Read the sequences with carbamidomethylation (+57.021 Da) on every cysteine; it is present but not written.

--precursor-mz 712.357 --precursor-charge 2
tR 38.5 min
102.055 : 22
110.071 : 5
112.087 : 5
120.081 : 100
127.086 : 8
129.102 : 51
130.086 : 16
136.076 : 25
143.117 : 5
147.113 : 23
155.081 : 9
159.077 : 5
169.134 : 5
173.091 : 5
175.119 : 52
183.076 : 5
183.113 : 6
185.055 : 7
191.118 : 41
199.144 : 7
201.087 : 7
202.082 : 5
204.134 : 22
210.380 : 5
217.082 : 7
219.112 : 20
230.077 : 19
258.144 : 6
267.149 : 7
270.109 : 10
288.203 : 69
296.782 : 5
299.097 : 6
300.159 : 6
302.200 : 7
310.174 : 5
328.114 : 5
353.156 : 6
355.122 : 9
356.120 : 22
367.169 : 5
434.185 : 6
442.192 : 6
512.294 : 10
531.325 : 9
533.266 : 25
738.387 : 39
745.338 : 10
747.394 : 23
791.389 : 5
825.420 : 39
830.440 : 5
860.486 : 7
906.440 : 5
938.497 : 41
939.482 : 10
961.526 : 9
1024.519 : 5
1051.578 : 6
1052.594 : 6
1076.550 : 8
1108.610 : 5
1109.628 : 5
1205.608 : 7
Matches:
  AFEDTLTDKDLR (very high)
Mods: none
Calculated mass: 1422.6991 Da
Backbone bonds with an ion: 8 of 11
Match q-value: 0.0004
From protein: Uncharacterized protein (PTTT1_LOCUS39432, A0A8J9X589)
Precursor neutral mass: 1422.699 Da
Peak annotations: 102.055 [imm(E)]; 112.087 [imm(R-17)]; 120.081 [imm(F)]; 175.119 [y1]; 191.118 [a2]; 219.112 [b2]; 288.203 [y2]; 531.325 [y4]; 747.394 [y6]; 860.486 [y7]; 961.526 [y8]; 1076.550 [y9]; 1205.608 [y10]

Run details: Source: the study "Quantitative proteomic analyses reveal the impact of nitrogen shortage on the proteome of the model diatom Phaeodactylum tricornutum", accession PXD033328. Species of origin: Phaeodactylum tricornutum. Sample details: strain: Pt1 CCMP2561; material: cells; time: 7 days. The protease here was trypsin. Fragmentation was carried out by HCD, with Q Exactive HF as the instrument.